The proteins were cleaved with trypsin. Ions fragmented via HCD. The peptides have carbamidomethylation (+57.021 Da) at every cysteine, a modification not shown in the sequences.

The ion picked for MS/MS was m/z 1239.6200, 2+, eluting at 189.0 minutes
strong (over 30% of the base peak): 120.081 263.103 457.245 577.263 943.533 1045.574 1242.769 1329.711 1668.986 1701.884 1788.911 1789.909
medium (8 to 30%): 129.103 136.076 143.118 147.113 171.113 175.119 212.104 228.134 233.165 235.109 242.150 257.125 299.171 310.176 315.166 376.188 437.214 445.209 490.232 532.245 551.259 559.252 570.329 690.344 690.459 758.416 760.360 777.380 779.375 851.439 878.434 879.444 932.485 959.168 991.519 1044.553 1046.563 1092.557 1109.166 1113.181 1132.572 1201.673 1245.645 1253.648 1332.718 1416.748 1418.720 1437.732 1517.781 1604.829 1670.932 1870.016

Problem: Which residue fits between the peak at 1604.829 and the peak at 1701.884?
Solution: The gap comes to 97.055. The residue that fits is proline (P), residue mass 97.053.

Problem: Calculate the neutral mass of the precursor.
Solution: It comes to 2477.225 Da, via (m/z − 1.00728) × 2.

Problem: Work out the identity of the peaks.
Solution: {"147.113": "y1 +K", "310.176": "y2 +Y", "457.245": "y3 +F", "570.329": "y4 +L", "943.533": "y7 +PYL", "1329.711": "y11", "1416.748": "y12 +S", "1517.781": "y13 +T", "1604.829": "y14 +S", "1701.884": "y15 +P", "851.439": "y15^2", "1788.911": "y16 +S", "263.103": "b2 +DF", "376.188": "b3 +L", "490.232": "b4 +N", "577.263": "b5 +S", "690.344": "b6 +L", "777.380": "b7 +S", "129.103": "y1-H2O", "559.252": "b5-H2O", "760.360": "b7-NH3", "235.109": "a2", "228.134": "int. LN", "315.166": "int. LNS", "120.081": "immonium F", "136.076": "immonium Y", "1789.909": "y16 M+1"}

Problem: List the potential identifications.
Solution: DFLNSLSPSTSPTSTPYLLFYK (confidence 99%)